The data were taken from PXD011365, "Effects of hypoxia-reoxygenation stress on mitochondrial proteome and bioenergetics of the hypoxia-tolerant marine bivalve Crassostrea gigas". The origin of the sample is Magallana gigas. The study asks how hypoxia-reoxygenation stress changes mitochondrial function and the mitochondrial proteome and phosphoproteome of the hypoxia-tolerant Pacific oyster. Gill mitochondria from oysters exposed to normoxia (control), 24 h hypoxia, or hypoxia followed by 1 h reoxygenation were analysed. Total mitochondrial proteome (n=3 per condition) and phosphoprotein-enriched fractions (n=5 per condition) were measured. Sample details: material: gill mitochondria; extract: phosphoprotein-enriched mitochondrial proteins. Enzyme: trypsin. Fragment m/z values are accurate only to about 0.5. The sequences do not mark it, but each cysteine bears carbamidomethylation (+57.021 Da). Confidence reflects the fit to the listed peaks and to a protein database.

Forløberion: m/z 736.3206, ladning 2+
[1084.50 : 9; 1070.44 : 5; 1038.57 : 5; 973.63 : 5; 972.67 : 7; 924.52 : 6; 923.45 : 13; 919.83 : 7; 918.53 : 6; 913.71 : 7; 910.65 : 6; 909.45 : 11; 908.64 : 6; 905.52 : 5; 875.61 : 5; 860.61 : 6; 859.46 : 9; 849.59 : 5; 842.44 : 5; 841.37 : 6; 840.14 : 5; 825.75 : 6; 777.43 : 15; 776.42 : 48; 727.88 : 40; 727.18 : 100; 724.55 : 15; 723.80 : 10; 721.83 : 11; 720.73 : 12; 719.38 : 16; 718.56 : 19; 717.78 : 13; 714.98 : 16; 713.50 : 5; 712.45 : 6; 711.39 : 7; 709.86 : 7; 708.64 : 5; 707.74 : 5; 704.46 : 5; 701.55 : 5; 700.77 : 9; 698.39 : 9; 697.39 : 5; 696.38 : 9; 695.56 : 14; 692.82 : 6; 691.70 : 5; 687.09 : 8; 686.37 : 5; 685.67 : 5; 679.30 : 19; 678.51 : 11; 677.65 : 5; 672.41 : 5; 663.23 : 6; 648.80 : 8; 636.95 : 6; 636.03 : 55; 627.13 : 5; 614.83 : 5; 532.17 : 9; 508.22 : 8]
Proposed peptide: QSADFM(ox)PSWQMK (confidence 90%)
Calculated mass: 1470.6272 Da
Precursor mass error: -0.4 ppm
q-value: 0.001
Peak identities:
- 532.17: b(5)-NH3
- 679.30: y(5)
- 727.18: p-H2O 2+
- 776.42: y(6)
- 777.43: y(6) isotope
- 905.52: y(7)-H2O
- 923.45: y(7)
- 924.52: y(7) isotope
- 1070.44: y(8)